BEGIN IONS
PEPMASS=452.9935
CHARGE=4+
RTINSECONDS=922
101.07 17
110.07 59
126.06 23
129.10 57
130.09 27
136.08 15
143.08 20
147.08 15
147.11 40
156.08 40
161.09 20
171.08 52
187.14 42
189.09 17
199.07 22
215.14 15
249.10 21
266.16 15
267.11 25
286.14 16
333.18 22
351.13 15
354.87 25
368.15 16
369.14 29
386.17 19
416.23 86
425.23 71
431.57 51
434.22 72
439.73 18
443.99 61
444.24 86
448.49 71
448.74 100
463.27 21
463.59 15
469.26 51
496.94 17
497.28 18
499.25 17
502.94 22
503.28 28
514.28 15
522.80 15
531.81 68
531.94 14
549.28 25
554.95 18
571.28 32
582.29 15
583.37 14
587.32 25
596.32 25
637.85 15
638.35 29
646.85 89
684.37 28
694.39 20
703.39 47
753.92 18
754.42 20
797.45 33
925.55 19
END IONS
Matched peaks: y1 at 147.11; y3 at 333.18; y4 at 434.22; y5 at 571.28; y5^2 at 286.14; y6 at 684.37; y7 at 797.45; y8 at 925.55; y8^2 at 463.27; y9^2 at 531.81; y9^3 at 354.87; y10^2 at 596.32; y11^2 at 646.85; y11^3 at 431.57; y12^2 at 703.39; y12^3 at 469.26; y13^2 at 753.92; y13^3 at 502.94; b15^3 at 554.95; y1-H2O at 129.10; y1-NH3 at 130.09; y9-H2O^2 at 522.80; y10-H2O^2 at 587.32; y11-H2O^2 at 637.85; y12-H2O^2 at 694.39; b2-NH3 at 199.07; b4-H2O at 386.17; b5-H2O at 499.25; a1 at 101.07; parent-H2O^4 at 448.49; parent-NH3^4 at 448.74; internal ST-CO at 161.09; internal ST-H2O at 171.08; internal TL-CO at 187.14; internal ST at 189.09; internal TL at 215.14; internal EH-H2O at 249.10; internal HK at 266.16; internal EH at 267.11; internal TEH at 368.15; immonium H at 110.07; y13^3 M+1 at 503.28; y13^2 M+1 at 754.42
Top hit: QSSTLTEHKIIHTGEK
Certainty: 99%
Modified residues: none
Chemical formula: C77H129N23O27
Error: +1.1 ppm
Share of listed intensity explained: 69%
Bond coverage: 12 of 15
Precursor neutral mass: 1807.945 Da

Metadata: Sample conditions: run type: standard; material: synthetic tryptic peptide pool. These are HCD spectra acquired on Orbitrap Fusion ETD. Source: synthetic peptides.